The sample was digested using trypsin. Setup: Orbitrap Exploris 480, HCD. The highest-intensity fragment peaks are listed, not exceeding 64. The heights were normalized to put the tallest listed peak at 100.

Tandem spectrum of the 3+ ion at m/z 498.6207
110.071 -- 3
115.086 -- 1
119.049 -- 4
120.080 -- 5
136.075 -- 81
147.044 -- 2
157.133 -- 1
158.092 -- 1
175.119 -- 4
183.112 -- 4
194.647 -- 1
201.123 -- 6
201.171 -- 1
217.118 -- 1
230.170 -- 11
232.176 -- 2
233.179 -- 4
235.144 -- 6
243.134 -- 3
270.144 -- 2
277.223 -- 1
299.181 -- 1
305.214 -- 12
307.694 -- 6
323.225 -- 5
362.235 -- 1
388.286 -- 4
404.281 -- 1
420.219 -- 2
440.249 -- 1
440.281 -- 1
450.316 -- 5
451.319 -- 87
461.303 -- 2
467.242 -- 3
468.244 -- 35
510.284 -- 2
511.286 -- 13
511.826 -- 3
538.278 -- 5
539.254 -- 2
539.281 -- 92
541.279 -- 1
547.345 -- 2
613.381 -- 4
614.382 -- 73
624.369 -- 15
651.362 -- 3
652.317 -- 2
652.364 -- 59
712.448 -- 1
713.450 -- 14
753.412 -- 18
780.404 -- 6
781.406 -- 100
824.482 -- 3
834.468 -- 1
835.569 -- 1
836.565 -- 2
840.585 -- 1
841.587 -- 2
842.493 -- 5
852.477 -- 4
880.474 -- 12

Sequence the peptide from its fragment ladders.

The precursor at m/z 498.6207 with charge 3+ has a neutral mass of 1492.840 Da.

For the y series, read from the C-terminus and start from water plus a proton (19.018):
y1 451.319: +432.301 = K(+304.21)
y2 614.382: +163.063 = Y
y3 713.450: +99.068 = V
y4 842.493: +129.043 = E
Beyond the last y ion, up to the whole peptide (MH+): 651.35 = unidentified residues

b series (read from the N-terminus; start 1.007, a proton):
b1 468.244: +467.237 = M(+31.99) with the terminal +304.21
b2 539.281: +71.037 = A
b3 652.364: +113.083 = L/I
b4 781.406: +129.042 = E
b5 880.474: +99.068 = V
Last b ion to whole peptide (MH+, less water): 595.36 = tentatively K(+304.21) + Y, order unknown

Matched peptide: [TMTpro]-M[Dioxidation]ALEVYK[TMTpro]. Calculated mass: 1492.846 Da. Telling L from I takes more than these masses.

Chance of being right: 0.90
Peaks accounted for:
ion	m/z
imm. Y	136.075
internal LE	243.134
y2-NH3++	299.181
intact tag	305.214
y2++	307.694
a1	440.249
y1	451.319
b1	468.244
a2	511.286
b2	539.281
y2	614.382
a3	624.369
b3	652.364
y3	713.450
a4	753.412
b4	781.406
y4-H2O	824.482
y4	842.493
a5	852.477
b5	880.474